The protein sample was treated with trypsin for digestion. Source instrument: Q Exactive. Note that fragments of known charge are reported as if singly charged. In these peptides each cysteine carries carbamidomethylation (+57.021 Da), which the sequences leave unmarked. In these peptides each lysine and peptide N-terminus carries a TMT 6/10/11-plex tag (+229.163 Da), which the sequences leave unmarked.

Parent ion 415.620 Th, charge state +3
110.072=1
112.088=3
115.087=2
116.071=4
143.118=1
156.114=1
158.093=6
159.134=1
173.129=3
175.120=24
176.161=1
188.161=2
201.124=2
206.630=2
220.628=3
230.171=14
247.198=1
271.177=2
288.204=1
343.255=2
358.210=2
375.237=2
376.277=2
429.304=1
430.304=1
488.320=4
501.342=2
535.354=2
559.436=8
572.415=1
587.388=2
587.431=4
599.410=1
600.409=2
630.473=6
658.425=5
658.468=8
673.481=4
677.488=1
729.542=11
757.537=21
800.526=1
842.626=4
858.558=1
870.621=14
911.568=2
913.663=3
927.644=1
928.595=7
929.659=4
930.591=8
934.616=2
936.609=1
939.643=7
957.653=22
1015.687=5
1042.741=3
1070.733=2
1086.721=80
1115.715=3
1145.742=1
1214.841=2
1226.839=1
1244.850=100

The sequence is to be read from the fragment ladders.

Precursor record: m/z 415.620 | charge 3+ | neutral mass 1243.838 Da.

y-ion series, C-terminus onward, starting at 19.018 (water plus a proton):
y1 175.120: +156.102 = R
y2 288.204: +113.084 = L/I
y3 375.237: +87.033 = S
y4 488.320: +113.083 = L/I
y5 587.388: +99.068 = V
y6 658.425: +71.037 = A
MH+ minus the last y ion: 586.42 = K(+229.16) with the terminal +229.16

Take a proton (1.007) as the start and read the b series from the N-terminus:
b1 587.431: +586.424 = K(+229.16) with the terminal +229.16
b2 658.468: +71.037 = A
b3 757.537: +99.069 = V
b4 870.621: +113.084 = L/I
b5 957.653: +87.032 = S
b6 1070.733: +113.080 = L/I
From the final b ion to the full peptide (MH+, water subtracted): 156.10 = R

Peptide matched to the spectrum: KAVISLR, computed mass 1243.838 Da. These steps cannot tell L from I.

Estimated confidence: 99%
Fragment ions:
175.12  y1
288.20  y2
375.24  y3
488.32  y4
587.39  y5
658.43  y6
587.43  b1
658.47  b2
757.54  b3
870.62  b4
957.65  b5
1070.73  b6
158.09  y1-NH3
271.18  y2-NH3
358.21  y3-NH3
939.64  b5-H2O
559.44  a1
630.47  a2
729.54  a3
842.63  a4
929.66  a5
1042.74  a6
1244.85  parent
112.09  imm R-NH3
230.17  intact tag